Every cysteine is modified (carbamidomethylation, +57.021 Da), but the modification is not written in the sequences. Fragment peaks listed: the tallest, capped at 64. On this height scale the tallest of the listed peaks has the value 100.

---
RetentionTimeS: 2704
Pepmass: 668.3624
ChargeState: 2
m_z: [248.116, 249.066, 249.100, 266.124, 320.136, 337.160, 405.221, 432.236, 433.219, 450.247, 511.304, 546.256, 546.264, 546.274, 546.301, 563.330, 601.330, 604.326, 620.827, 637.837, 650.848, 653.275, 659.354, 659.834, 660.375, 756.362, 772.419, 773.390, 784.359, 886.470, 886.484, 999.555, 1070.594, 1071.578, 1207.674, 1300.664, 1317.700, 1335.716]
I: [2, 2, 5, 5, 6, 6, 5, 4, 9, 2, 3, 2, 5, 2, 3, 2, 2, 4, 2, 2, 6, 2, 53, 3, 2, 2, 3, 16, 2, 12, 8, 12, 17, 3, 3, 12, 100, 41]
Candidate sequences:
1) QHALLNLNQER - 99%
Modified residues: none | Theoretical neutral mass: 1334.7055 Da | Precursor mass error: +3.6 ppm | Bond coverage: 7 of 10 | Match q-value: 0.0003 | Residues whose order the peaks leave open: N8-R11
Marked peaks:
546.264 y4
659.354 y5
773.390 y6
886.470 y7
999.555 y8
1070.594 y9
1207.674 y10
604.326 y10²⁺
266.124 b2
337.160 b3
450.247 b4
563.330 b5
756.362 y6-NH3
248.116 b2-H2O
249.100 b2-NH3
320.136 b3-NH3
432.236 b4-H2O
433.219 b4-NH3
546.301 b5-NH3
886.484 b8-H2O
1335.716 precursor

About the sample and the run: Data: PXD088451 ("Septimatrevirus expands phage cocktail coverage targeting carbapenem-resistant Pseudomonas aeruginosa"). The protein sample was treated with trypsin for digestion. Note that the instrument was timsTOF HT.